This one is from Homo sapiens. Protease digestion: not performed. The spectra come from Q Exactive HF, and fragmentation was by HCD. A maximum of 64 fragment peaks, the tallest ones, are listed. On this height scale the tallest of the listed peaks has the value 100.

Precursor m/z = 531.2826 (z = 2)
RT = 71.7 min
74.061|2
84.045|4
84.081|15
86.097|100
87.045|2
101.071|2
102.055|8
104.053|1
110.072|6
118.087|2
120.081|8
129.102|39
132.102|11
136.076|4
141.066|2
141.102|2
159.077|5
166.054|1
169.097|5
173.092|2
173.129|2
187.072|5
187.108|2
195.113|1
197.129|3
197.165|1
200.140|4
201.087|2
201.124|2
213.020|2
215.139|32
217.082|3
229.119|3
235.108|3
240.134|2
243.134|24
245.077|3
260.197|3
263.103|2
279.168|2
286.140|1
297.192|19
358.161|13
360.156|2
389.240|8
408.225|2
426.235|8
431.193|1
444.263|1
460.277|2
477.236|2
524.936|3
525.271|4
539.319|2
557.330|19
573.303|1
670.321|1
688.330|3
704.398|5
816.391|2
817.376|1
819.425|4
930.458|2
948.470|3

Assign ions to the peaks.
- 132.102: y_1
- 389.240: y_3
- 460.277: y_4
- 557.330: y_5
- 279.168: y_5^2
- 704.398: y_6
- 819.425: y_7
- 948.470: y_8
- 243.134: b_2
- 358.161: b_3
- 930.458: b_8
- 539.319: y_5-18
- 215.139: a_2
- 141.102: internal PA-28
- 169.097: internal PA
- 200.140: internal AK
- 217.082: internal ED-28
- 235.108: internal DF-28
- 245.077: internal ED
- 263.103: internal DF
- 297.192: internal PAK
- 360.156: internal DFP
- 426.235: internal PAKE
- 431.193: internal DFPA
- 444.263: internal FPAK
- 84.045: imm. E-18
- 84.081: imm. K-17
- 86.097: imm. L/I
- 102.055: imm. E
- 120.081: imm. F

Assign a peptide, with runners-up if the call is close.
1. IEDFPAKEL: 0.99

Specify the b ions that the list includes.
b2, b3 and b8.

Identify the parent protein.
Sphingomyelin phosphodiesterase 4 (SMPD4, Q9NXE4), residues 75 to 83.

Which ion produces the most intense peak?
m/z 86.097: imm. L/I, the immonium ion of leucine or isoleucine.

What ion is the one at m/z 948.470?
The identity of the m/z 948.470 peak is y_8: the last 8 residues (EDFPAKEL), charge 1+.